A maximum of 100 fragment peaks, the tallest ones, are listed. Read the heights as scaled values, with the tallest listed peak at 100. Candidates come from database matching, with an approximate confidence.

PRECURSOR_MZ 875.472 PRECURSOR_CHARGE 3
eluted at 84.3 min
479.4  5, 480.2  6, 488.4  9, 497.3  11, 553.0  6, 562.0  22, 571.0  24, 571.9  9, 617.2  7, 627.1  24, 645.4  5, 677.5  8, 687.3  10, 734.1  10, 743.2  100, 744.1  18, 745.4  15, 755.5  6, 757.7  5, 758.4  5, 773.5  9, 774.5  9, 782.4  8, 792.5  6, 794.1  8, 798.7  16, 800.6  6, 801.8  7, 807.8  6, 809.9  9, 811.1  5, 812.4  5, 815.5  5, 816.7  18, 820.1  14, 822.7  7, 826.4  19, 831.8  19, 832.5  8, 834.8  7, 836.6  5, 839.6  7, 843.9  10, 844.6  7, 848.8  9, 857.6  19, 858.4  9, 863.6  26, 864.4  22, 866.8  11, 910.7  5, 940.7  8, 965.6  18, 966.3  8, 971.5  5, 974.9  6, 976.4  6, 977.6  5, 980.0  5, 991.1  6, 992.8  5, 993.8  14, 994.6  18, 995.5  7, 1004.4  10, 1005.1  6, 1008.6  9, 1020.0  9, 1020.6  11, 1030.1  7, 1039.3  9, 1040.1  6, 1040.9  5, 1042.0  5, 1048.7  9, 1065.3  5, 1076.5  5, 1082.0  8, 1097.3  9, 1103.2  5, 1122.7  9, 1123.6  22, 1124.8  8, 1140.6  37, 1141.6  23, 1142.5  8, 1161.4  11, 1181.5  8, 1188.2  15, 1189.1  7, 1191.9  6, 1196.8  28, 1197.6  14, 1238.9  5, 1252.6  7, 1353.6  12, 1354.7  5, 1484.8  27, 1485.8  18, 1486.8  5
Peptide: QPKAAPSVTLFPPSSEELQANKATL, high, 90%
Chemical formula: C117H190N30O38; Calculated mass: 2623.3857 Da; Bond coverage: 8 of 24; Precursor neutral mass: 2623.394 Da
Fragment annotation: 497.3 b10++, 571.0 b11++, 743.2 y14++, 745.4 y7+, 816.7 y15++, 940.7 b18++, 993.8 b10+, 1004.4 b19++, 1065.3 y20++, 1097.3 b21++, 1122.7 b11-H2O+, 1123.6 b11-NH3+, 1124.8 b11-NH3+ isotope, 1140.6 b11+, 1141.6 b11+ isotope, 1161.4 b22++, 1196.8 b23++, 1484.8 y14+, 1485.8 y14+ isotope

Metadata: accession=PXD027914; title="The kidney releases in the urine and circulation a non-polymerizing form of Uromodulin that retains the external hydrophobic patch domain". The sample comes from Homo sapiens. Sample details: method: Orbitrap Fusion Lumos, chymotrypsin digest, CID. The peptides result from digestion with chymotrypsin. Fragmentation | CID. Expect fragment mass errors of up to 0.5 m/z.